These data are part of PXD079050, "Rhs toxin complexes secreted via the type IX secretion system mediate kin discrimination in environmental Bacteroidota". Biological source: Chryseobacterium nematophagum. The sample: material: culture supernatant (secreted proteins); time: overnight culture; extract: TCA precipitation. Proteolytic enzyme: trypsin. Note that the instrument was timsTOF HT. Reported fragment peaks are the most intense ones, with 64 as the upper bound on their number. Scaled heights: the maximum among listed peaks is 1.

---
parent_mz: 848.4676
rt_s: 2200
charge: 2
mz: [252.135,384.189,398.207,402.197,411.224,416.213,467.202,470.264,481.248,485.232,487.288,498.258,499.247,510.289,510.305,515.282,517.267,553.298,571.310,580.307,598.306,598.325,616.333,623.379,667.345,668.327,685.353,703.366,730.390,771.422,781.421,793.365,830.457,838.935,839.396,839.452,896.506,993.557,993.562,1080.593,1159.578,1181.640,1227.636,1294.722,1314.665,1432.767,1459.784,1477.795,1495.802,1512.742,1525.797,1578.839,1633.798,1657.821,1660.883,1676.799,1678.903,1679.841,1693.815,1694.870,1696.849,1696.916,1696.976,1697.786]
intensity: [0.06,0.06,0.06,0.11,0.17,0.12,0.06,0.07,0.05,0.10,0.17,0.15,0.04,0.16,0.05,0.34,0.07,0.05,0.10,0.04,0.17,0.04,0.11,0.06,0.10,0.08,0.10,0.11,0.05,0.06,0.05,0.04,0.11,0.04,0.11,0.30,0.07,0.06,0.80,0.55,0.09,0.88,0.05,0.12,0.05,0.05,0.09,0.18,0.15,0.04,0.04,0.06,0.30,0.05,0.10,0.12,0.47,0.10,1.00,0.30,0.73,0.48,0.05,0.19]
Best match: VTSNLTSPTTAIVYTK - 0.99
Mods: none
Monoisotopic mass: 1694.9091 Da
Precursor mass error: +6.8 ppm
Explained intensity: 45%
Identified fragments: 384.189 = b_4-H2O, 402.197 = b_4, 411.224 = y_3, 416.213 = int. TSNL, 487.288 = a_5, 498.258 = b_5-NH3, 510.289 = y_4, 515.282 = b_5, 598.325 = b_6-H2O, 616.333 = b_6, 623.379 = y_5, 685.353 = b_7-H2O, 703.366 = b_7, 839.452 = parent-H2O^2, 896.506 = y_8, 993.562 = y_9, 1080.593 = y_10, 1181.640 = y_11, 1294.722 = y_12, 1477.795 = y_14-H2O, 1495.802 = y_14, 1578.839 = y_15-H2O